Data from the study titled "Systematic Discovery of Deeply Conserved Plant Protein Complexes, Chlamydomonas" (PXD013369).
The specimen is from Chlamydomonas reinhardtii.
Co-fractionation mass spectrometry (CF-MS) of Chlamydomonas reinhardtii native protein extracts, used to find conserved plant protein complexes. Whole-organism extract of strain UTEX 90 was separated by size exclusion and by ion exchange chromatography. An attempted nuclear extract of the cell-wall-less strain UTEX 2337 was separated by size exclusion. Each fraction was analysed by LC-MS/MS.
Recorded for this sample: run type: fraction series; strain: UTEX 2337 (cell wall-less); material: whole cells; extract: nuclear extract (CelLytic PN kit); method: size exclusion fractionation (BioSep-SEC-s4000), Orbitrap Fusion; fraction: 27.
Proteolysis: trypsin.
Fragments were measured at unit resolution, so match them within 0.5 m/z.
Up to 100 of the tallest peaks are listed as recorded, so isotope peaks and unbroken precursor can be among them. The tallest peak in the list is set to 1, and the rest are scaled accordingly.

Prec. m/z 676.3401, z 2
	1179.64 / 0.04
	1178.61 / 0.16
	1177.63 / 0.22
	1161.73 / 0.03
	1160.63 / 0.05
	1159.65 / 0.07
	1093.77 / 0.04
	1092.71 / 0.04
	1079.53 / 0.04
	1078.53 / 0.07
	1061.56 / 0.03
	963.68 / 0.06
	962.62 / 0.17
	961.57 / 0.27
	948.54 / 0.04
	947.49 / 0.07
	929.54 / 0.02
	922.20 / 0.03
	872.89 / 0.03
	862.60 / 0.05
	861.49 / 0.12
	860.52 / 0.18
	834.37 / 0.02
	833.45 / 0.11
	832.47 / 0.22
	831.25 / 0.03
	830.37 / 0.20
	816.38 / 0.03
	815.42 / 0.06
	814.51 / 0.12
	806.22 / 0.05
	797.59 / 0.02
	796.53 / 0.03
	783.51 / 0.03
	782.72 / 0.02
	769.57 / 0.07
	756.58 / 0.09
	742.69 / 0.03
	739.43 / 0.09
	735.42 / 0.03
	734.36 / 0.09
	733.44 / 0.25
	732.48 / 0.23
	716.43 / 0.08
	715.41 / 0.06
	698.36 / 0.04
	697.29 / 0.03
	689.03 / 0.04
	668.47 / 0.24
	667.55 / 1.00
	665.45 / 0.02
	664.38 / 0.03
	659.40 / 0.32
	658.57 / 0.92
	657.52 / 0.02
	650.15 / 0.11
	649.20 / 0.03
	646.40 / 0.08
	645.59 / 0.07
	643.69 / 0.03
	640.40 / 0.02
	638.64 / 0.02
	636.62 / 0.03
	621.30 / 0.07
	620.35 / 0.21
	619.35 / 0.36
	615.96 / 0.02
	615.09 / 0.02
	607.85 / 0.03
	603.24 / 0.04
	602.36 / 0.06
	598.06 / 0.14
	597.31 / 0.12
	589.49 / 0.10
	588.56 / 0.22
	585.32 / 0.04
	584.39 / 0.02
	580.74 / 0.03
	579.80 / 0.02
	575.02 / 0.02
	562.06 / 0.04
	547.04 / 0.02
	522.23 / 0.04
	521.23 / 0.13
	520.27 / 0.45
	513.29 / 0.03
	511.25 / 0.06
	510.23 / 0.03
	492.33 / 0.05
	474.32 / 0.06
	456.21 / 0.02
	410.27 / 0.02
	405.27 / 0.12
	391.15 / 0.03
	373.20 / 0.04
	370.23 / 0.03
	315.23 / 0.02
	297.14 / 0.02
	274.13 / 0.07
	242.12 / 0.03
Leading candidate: GTTMTQIVDMVR
Reliability: 99%
Modifications: none
Molecular formula: C55H98N16O19S2
Calculated monoisotopic mass: 1350.6636 Da
Precursor mass error: +1.5 ppm
Explained intensity: 56%
Cleavages seen: 9 of 11
Taxon: Chlamydomonas reinhardtii
Neutral mass: 1350.666 Da
Ions assigned: 405.27 -> y_3, 520.27 -> y_4, 619.35 -> y_5, 732.48 -> y_6, 860.52 -> y_7, 961.57 -> y_8, 597.31 -> y_10++, 391.15 -> b_4, 492.33 -> b_5, 620.35 -> b_6, 733.44 -> b_7, 832.47 -> b_8, 947.49 -> b_9, 1078.53 -> b_10, 1177.63 -> b_11, 588.56 -> y_10-H2O++, 242.12 -> b_3-H2O, 373.20 -> b_4-H2O, 474.32 -> b_5-H2O, 716.43 -> b_7-NH3, 814.51 -> b_8-H2O, 929.54 -> b_9-H2O, 1061.56 -> b_10-NH3, 1159.65 -> b_11-H2O, 667.55 -> precursor-H2O++, 521.23 -> y_4 isotope, 621.30 -> b_6 isotope, 734.36 -> b_7 isotope, 833.45 -> b_8 isotope, 861.49 -> y_7 isotope, 948.54 -> b_9 isotope, 962.62 -> y_8 isotope, 1079.53 -> b_10 isotope, 1178.61 -> b_11 isotope